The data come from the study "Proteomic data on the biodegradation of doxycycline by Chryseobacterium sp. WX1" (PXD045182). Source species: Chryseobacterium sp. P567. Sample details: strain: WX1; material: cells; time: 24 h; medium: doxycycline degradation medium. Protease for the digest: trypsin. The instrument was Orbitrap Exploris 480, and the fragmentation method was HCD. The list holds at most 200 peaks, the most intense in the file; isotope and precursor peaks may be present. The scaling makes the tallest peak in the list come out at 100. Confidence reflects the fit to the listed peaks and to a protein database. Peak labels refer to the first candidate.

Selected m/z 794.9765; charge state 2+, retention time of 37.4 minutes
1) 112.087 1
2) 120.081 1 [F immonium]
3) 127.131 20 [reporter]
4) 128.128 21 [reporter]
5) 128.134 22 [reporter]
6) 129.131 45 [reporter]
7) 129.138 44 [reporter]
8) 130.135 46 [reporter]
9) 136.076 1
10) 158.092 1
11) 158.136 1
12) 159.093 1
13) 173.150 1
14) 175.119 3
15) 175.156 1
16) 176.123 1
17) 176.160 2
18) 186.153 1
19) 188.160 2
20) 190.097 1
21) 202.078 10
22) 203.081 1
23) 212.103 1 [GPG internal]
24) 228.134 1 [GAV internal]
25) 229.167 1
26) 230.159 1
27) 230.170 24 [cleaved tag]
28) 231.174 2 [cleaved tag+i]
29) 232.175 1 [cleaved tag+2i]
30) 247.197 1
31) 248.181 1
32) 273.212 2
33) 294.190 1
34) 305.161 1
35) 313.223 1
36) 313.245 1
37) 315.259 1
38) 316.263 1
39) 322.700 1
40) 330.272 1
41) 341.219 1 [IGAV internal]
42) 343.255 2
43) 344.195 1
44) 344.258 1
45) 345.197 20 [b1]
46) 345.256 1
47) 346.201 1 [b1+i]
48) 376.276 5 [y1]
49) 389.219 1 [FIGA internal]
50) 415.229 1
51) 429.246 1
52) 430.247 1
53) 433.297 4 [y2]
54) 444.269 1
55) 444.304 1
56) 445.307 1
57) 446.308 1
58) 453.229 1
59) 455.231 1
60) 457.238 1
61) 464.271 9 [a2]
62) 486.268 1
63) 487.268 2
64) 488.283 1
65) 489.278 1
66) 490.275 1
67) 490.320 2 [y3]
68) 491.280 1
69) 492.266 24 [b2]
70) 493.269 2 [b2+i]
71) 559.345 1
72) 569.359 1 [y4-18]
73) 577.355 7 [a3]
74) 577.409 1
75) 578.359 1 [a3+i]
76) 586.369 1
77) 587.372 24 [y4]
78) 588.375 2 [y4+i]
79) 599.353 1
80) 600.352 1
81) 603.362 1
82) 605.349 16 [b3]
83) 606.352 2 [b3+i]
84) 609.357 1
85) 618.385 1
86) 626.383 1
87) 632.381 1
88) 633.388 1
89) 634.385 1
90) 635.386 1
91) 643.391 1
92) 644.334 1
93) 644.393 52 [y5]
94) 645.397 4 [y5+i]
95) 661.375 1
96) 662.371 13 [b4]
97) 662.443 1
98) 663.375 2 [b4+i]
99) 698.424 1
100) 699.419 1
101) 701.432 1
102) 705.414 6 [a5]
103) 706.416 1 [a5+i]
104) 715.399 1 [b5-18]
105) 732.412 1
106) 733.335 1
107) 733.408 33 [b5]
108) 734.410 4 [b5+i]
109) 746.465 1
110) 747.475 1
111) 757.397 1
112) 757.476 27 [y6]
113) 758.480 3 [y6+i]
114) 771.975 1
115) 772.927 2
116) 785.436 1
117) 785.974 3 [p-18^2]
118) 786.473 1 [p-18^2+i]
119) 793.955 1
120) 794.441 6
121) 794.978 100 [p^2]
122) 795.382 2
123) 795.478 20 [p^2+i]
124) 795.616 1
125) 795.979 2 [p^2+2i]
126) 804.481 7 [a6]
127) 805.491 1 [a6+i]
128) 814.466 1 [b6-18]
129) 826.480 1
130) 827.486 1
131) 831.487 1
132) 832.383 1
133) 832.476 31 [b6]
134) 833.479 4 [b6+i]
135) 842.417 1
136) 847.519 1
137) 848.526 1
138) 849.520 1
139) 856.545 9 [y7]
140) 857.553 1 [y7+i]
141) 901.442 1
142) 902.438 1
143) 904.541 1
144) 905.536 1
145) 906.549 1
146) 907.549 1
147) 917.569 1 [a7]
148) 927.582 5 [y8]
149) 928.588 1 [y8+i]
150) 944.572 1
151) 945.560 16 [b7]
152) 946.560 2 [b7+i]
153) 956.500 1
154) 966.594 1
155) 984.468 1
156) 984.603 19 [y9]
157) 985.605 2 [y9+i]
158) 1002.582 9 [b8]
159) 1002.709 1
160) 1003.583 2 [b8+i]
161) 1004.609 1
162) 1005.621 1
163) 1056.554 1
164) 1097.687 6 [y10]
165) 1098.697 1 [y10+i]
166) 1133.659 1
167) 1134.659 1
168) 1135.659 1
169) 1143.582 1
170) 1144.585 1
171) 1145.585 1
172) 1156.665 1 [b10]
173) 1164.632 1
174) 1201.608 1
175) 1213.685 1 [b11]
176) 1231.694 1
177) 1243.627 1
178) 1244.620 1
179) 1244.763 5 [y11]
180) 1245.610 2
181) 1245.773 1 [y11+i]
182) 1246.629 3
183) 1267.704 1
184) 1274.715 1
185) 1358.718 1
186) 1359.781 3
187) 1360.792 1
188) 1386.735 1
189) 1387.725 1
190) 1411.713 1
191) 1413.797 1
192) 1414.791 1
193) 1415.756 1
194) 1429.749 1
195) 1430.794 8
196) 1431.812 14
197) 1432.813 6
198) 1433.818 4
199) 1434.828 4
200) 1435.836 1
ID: (+229.16)-DFIGAVIGPGGK(+229.16)
Confidence: almost certain
Mods: a TMT 6/10/11-plex tag on the N-terminus and a TMT 6/10/11-plex tag on K12; Calculated mass: 1587.9390 Da; Share of listed intensity explained: 83%; Cleavages seen: 11 of 11; Precursor neutral mass: 1587.938 Da; Order taken from the database: none